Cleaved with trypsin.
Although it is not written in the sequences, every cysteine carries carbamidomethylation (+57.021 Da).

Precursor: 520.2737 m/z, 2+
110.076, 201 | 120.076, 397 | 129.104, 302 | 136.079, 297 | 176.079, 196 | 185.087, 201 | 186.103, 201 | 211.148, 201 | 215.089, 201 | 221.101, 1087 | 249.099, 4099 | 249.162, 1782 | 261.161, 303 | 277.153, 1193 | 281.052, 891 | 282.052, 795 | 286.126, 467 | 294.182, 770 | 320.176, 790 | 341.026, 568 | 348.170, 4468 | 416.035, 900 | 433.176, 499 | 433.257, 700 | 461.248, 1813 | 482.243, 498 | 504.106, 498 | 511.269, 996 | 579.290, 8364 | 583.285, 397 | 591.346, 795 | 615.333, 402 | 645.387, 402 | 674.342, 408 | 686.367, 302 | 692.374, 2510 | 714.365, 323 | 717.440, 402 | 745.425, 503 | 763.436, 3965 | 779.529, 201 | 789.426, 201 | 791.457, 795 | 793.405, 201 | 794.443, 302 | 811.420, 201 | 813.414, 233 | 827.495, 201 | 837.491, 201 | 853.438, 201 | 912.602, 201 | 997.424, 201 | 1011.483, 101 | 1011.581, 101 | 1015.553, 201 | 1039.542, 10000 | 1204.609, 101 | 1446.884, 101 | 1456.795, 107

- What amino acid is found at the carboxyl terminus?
  That is lysine (K).

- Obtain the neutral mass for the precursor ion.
  Computed: 1038.533 Da. Method: (m/z − 1.00728) × 2.

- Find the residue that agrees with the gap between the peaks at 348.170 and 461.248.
  Spacing 113.078 -> leucine or isoleucine (L/I), residue mass 113.084.

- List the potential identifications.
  {"[Gln->pyro-Glu]-QHVIPGMFK": "firm, 99%"}

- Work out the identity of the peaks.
  129.10 y1-H2O
221.10 a2
249.10 b2
277.15 y2-NH3
294.18 y2
320.18 a3
348.17 b3
433.26 a4
461.25 b4
482.24 y4
511.27 prec-H2O++
579.29 y5
615.33 b6
692.37 y6
791.46 y7
1039.54 prec

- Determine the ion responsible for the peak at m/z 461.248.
  m/z 461.248 represents b4, namely the first 4 residues (QHVI), charge 1+.

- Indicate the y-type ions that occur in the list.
  y2, y4, y5, y6 and y7.

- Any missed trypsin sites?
  No missed cleavages.